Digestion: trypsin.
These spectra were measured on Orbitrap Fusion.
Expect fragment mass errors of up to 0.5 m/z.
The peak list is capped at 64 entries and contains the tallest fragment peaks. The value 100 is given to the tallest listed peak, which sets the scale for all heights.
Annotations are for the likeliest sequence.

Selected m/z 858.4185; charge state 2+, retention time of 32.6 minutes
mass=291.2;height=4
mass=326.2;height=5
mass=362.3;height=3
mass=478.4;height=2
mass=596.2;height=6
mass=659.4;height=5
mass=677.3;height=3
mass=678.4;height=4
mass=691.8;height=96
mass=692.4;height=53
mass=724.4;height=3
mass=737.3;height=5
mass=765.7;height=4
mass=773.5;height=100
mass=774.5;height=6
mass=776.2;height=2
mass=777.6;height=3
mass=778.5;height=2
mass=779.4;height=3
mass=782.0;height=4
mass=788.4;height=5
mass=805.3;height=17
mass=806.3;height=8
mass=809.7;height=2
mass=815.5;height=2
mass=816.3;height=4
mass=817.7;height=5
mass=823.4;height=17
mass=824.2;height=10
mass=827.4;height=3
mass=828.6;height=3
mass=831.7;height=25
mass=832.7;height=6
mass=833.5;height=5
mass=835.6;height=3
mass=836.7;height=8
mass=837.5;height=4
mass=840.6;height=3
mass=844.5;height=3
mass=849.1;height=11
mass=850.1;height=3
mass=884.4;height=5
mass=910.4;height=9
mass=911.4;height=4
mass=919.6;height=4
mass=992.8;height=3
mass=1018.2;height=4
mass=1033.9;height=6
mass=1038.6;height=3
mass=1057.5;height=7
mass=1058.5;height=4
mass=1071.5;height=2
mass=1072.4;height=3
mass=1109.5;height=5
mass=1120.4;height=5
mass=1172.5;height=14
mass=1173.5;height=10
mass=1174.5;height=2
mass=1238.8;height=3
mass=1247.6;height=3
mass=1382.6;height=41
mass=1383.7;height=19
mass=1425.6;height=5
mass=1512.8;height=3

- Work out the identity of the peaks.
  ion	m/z
y3 +SGK	291.2
y4 +A	362.3
y6 +SF	596.2
y7 +Q	724.4
y9 +GE	910.4
y10 +F	1057.5
y11 +D	1172.5
y13 +PI	1382.6
y13(2+)	691.8
y14(2+) +Y	773.5
b6	659.4
b10	1120.4
b13 +SFA	1425.6
b7-H2O	788.4
precursor-H2O(2+)	849.1
y9 iso1	911.4
y10 iso1	1058.5
y11 iso1	1173.5
y13 iso1	1383.7

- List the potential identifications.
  {"AVYPIDFGEQSFASGK": "firm, 99%"}

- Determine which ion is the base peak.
  It is y14(2+) at m/z 773.5: the last 14 residues (YPIDFGEQSFASGK), charge 2+.